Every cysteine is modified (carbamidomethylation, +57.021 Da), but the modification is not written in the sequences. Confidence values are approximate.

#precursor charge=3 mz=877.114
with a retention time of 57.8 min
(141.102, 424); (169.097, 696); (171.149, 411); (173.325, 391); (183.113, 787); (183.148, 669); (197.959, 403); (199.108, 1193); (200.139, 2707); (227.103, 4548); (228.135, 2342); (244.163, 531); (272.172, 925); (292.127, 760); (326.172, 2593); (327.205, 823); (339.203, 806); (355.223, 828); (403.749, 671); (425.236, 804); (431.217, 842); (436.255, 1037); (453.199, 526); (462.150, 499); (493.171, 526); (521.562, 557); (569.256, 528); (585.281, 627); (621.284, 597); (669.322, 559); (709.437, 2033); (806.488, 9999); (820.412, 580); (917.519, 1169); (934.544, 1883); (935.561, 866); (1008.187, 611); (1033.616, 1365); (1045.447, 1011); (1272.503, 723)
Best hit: VQDGGYQEPAPEPEVVQPPLQVPR (fairly high)
PTMs: none; Molecular formula: C117H181N31O38; Bond coverage: 6 of 23; Protein: SWI/SNF and RSC complexes subunit ssr4 (MMYC01_202867, A0A175W9H5); Location: 463-486; Taxon: Madurella mycetomatis; Precursor neutral mass: 2628.320 Da; Order not shown by the fragments: V1-Q2, D3-V15, P19-V22, P23-R24
Ions assigned:
(141.102, 424) "int(PA-CO)"; (169.097, 696) "int(PA)"; (171.149, 411) "?"; (173.325, 391) "?"; (183.113, 787) "?"; (183.148, 669) "?"; (197.959, 403) "?"; (199.108, 1193) "int(EP-CO)"; (200.139, 2707) "a2+"; (227.103, 4548) "int(EP)"; (228.135, 2342) "b2+"; (244.163, 531) "?"; (272.172, 925) "y2+"; (292.127, 760) "int(YQ)"; (326.172, 2593) "int(PEV)"; (327.205, 823) "int(VVQ)"; (339.203, 806) "int(PLQ)"; (355.223, 828) "y6++"; (403.749, 671) "y7++"; (425.236, 804) "int(PEVV)"; (431.217, 842) "?"; (436.255, 1037) "int(QPPL)"; (453.199, 526) "int(PEPE)"; (462.150, 499) "?"; (493.171, 526) "?"; (521.562, 557) "?"; (569.256, 528) "?"; (585.281, 627) "?"; (621.284, 597) "?"; (669.322, 559) "?"; (709.437, 2033) "y6+"; (806.488, 9999) "y7+"; (820.412, 580) "?"; (917.519, 1169) "y8-NH3+"; (934.544, 1883) "y8+"; (935.561, 866) "?"; (1008.187, 611) "?"; (1033.616, 1365) "y9+"; (1045.447, 1011) "?"; (1272.503, 723) "?"

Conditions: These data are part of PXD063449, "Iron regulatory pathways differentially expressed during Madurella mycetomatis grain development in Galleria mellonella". The sample was prepared from Madurella mycetomatis. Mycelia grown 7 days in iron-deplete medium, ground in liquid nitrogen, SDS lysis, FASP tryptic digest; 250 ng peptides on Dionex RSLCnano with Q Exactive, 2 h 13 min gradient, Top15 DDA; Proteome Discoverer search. Sample conditions: strain: MM55; material: mycelia; treatment: iron limitation; time: 7 days; medium: iron-deplete yeast nitrogen base with glucose and glutamine, pH 6.5; extract: SDS lysate, FASP tryptic digest. Digest: trypsin. Fragmentation: HCD; instrument: Q Exactive.